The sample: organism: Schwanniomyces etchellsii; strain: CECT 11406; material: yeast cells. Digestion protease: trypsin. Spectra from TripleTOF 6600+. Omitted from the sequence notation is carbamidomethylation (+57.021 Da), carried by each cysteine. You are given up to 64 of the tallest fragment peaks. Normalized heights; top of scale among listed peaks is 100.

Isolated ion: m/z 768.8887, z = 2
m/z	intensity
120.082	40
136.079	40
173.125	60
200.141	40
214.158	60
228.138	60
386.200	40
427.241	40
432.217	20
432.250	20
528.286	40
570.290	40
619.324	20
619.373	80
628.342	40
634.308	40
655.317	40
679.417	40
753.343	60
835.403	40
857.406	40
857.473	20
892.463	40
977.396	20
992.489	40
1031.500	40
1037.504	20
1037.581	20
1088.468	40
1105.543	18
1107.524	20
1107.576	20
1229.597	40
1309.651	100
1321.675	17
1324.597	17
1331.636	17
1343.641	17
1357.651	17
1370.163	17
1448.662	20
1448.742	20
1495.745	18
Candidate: NIFGGGESLVMDAVK - 0.60
Assigned peaks:
120.082,Imm-F
200.141,a2
228.138,b2
432.217,b4
432.250,y4
655.317,y13++
857.406,b9-H2O
1031.500,y10-NH3
1105.543,b11
1309.651,y13